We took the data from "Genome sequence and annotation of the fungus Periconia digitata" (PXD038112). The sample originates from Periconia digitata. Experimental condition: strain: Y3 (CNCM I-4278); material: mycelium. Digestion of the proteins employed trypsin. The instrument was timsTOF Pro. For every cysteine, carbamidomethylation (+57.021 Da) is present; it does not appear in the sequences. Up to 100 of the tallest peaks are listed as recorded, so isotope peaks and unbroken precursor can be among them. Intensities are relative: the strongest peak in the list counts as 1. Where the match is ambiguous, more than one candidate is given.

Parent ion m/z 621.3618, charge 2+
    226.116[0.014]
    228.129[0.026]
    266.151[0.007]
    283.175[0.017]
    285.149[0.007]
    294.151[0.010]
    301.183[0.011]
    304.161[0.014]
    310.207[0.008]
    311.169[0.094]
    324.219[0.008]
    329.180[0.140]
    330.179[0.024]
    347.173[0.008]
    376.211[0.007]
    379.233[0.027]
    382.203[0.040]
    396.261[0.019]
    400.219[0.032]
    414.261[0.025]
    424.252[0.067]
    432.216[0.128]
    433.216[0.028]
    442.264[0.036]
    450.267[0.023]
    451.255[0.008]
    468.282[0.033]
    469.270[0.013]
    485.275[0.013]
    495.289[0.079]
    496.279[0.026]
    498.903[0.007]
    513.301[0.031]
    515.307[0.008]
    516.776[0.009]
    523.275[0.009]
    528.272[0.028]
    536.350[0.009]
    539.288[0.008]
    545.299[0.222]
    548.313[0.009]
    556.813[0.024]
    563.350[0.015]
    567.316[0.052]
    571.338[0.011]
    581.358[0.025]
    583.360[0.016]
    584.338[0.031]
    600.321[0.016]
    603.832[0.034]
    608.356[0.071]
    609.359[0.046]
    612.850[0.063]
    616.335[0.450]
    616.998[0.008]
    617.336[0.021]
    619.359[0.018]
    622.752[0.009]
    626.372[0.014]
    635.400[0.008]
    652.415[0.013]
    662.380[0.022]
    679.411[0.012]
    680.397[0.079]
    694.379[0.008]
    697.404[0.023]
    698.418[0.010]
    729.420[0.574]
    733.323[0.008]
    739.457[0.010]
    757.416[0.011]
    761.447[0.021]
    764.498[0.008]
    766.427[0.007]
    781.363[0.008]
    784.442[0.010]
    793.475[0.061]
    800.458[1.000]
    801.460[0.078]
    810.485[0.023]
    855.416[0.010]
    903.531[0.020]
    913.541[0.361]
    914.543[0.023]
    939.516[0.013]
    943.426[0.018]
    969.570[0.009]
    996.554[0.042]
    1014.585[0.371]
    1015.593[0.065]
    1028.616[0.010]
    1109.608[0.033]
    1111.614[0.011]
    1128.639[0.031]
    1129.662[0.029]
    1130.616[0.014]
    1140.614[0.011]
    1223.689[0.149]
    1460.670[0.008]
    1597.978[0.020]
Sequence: LNTIALALGAER
Estimated confidence: confident
Modifications: none; Theoretical neutral mass: 1240.7139 Da; Precursor mass error: -3.9 ppm; Explained intensity: 76%; Cleavages seen: 9 of 11; Species: Periconia digitata
Ions assigned: 228.129 -> b2 | 301.183 -> a3 | 304.161 -> y2 | 311.169 -> b3-H2O | 329.180 -> b3 | 400.219 -> internal-NTIA | 424.252 -> b4-H2O | 432.216 -> y4 | 433.216 -> y4 iso1 | 442.264 -> b4 | 495.289 -> b5-H2O | 496.279 -> b5-NH3 | 513.301 -> b5 | 528.272 -> y5-NH3 | 545.299 -> y5 | 612.850 -> p-NH3++ | 616.335 -> y6 | 617.336 -> y6 iso1 | 679.411 -> b7-H2O | 680.397 -> b7-NH3 | 729.420 -> y7 | 793.475 -> b8-NH3 | 800.458 -> y8 | 801.460 -> y8 iso1 | 913.541 -> y9 | 914.543 -> y9 iso1 | 1014.585 -> y10 | 1015.593 -> y10 iso1 | 1111.614 -> y11-NH3 | 1128.639 -> y11